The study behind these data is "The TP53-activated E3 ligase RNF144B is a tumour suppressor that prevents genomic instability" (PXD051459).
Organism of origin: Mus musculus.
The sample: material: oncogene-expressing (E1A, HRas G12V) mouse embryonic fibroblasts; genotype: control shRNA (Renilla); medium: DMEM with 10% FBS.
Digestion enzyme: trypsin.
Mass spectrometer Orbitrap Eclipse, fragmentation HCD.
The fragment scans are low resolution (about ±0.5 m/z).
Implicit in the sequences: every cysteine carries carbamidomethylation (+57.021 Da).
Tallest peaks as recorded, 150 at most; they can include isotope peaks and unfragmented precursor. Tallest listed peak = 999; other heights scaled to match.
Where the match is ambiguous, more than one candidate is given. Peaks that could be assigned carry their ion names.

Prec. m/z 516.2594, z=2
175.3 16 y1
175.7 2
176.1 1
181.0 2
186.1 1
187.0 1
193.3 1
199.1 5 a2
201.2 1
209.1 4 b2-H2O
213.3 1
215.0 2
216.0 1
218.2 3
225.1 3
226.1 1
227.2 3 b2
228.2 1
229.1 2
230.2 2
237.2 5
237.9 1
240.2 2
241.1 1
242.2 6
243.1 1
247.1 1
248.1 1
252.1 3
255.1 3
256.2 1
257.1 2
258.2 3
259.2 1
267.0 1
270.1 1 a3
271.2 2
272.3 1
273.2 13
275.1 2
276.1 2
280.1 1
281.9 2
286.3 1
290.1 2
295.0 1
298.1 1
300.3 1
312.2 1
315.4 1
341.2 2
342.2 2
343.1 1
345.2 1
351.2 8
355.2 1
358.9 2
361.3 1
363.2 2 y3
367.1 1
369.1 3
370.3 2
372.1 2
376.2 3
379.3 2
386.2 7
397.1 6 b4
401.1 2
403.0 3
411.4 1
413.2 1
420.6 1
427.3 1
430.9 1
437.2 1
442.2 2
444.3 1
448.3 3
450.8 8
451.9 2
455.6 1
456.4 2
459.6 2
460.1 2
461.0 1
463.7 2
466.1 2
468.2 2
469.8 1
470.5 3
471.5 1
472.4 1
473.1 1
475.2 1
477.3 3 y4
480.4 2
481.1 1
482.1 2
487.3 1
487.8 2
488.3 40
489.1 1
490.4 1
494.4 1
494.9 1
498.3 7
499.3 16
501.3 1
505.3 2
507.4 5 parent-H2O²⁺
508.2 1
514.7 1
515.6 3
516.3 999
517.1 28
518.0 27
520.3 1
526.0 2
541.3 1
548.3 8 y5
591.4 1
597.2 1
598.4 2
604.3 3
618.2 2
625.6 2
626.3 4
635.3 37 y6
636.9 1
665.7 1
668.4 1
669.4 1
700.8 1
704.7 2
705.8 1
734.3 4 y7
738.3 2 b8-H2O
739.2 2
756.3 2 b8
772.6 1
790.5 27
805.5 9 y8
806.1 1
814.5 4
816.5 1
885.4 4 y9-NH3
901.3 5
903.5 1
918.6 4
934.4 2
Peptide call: EPAVSANSTR, 99%
Modifications: none
Source protein: WD repeat and HMG-box DNA-binding protein 1 (Wdhd1, P59328)
Location: 913-922
Taxon: Mus musculus
Residues whose order the peaks leave open: E1-P2